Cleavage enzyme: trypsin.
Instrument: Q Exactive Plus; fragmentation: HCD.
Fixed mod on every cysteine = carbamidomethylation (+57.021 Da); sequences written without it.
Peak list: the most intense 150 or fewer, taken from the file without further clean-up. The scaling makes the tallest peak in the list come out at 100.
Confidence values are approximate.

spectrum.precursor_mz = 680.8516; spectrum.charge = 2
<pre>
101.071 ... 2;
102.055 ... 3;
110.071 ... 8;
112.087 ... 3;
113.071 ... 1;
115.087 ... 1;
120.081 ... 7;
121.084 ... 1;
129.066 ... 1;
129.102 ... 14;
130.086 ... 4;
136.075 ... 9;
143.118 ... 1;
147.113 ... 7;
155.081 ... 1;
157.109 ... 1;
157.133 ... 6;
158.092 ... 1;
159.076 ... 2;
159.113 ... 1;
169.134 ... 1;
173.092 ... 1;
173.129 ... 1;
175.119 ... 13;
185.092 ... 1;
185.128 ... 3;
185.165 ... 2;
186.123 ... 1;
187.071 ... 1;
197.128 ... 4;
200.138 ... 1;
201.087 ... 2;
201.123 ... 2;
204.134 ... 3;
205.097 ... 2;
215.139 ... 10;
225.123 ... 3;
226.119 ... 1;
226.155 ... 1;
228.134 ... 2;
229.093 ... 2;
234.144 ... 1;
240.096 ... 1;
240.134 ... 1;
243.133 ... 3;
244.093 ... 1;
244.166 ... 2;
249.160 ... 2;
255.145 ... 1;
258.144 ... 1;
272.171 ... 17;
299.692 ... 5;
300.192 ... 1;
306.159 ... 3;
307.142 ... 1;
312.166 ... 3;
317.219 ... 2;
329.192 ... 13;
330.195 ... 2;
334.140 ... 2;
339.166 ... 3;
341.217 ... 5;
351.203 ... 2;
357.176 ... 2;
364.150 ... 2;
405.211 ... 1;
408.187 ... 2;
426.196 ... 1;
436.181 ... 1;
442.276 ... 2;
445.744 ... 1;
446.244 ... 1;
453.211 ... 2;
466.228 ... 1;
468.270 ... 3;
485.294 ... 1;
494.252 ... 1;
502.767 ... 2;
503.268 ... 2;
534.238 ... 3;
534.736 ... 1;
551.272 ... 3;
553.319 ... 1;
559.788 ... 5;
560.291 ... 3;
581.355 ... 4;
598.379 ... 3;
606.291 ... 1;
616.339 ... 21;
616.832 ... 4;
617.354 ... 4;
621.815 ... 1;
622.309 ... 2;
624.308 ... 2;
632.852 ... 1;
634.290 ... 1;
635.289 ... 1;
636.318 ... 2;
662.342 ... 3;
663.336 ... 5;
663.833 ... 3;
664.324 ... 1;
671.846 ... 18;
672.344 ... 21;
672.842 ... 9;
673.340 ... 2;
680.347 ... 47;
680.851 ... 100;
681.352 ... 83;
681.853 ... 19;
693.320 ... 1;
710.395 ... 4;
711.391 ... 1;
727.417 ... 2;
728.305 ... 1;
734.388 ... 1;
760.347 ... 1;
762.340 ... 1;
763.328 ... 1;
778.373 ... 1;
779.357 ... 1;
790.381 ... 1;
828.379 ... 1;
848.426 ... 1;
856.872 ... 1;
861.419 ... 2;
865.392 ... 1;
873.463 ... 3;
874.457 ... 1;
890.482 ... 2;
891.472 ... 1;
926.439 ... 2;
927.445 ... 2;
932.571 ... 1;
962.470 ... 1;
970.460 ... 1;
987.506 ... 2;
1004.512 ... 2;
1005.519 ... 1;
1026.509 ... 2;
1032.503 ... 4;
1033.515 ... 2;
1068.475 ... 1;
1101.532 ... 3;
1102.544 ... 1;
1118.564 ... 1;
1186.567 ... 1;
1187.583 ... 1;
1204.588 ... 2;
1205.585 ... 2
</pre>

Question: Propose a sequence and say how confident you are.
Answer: ELNNYEIRPGR (confidence 0.99)

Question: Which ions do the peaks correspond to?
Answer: 102.055 (a1), 112.087 (R-NH3 immonium), 136.075 (Y immonium), 155.081 (internal-PG), 157.109 (y1-H2O), 158.092 (y1-NH3), 175.119 (y1), 200.138 (internal-LN-CO), 215.139 (a2), 225.123 (b2-H2O), 228.134 (internal-LN), 229.093 (internal-NN), 243.133 (b2), 299.692 (y5^2+), 300.192 (y5^2+ isotope), 312.166 (y3-NH3), 329.192 (y3), 330.195 (y3 isotope), 339.166 (b3-H2O), 357.176 (b3), 445.744 (y7^2+), 453.211 (b4-H2O), 468.270 (y4-NH3), 485.294 (y4), 494.252 (y8-NH3^2+), 502.767 (y8^2+), 503.268 (y8^2+ isotope), 551.272 (y9-NH3^2+), 559.788 (y9^2+), 560.291 (y9^2+ isotope), 581.355 (y5-NH3), 598.379 (y5), 606.291 (a5), 616.339 (y10^2+), 634.290 (b5), 671.846 (parent-H2O^2+), 672.344 (parent-NH3^2+), 672.842 (parent-NH3^2+ isotope), 673.340 (parent-NH3^2+ 2nd isotope), 680.851 (parent^2+), 681.352 (parent^2+ isotope), 681.853 (parent^2+ 2nd isotope), 710.395 (y6-NH3), 727.417 (y6), 763.328 (b6), 873.463 (y7-NH3), 890.482 (y7), 987.506 (y8-NH3), 1004.512 (y8), 1005.519 (y8 isotope), 1032.503 (b8), 1033.515 (b8 isotope), 1101.532 (y9-NH3), 1102.544 (y9-NH3 isotope), 1118.564 (y9), 1186.567 (b10)